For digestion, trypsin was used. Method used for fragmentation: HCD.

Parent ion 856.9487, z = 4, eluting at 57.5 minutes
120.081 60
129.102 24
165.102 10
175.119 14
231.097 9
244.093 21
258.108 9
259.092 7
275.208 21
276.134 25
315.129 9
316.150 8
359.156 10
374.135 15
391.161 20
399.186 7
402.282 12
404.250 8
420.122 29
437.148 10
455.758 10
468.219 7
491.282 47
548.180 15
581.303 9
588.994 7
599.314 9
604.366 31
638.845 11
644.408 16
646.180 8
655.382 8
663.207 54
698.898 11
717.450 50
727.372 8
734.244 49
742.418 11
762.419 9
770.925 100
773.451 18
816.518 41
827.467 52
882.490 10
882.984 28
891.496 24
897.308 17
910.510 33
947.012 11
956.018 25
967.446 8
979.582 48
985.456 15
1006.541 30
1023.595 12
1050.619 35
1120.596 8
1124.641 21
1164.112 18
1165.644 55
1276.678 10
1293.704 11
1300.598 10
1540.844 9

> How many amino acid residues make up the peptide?
The peptide has 30 residues.

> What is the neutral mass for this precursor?
3423.766 Da, from (m/z − 1.00728) × 4.

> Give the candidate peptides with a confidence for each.
#1 ENKNLQEEISDLTEQLGSSGKTIHELEKVR (very high, 99%)

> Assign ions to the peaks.
770.925 y14²⁺ | 827.467 y15²⁺ | 910.510 y7 | 1006.541 y18²⁺ | 882.984 y16-NH3²⁺ | 956.018 y17²⁺ | 891.496 y16²⁺ | 1124.641 y9 | 244.093 b2 | 1164.112 y21²⁺ | 773.451 y6 | 644.408 y5 | 985.456 b8 | 175.119 y1 | 402.282 y3 | 1023.595 y8 | 742.418 y13²⁺ | 698.898 y12²⁺ | 947.012 y17-H2O²⁺ | 1300.598 b11 | 455.758 y7²⁺ | 359.156 TEQ internal | 882.490 y16-H2O²⁺ | 762.419 y14-NH3²⁺ | 258.108 QE internal | 1540.844 y14 | 581.303 b5-H2O | 231.097 TE internal | 599.314 b5 | 316.150 ISD internal | 1120.596 y20²⁺ | 655.382 y11²⁺ | 967.446 b8-H2O | 727.372 b6 | 259.092 EE internal | 468.219 b4-H2O

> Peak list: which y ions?
y1, y3, y5, y6, y7, y8, y9, y11, y12, y13, y14, y15, y16, y17, y18, y20 and y21.

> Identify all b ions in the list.
b2, b5, b6, b8 and b11.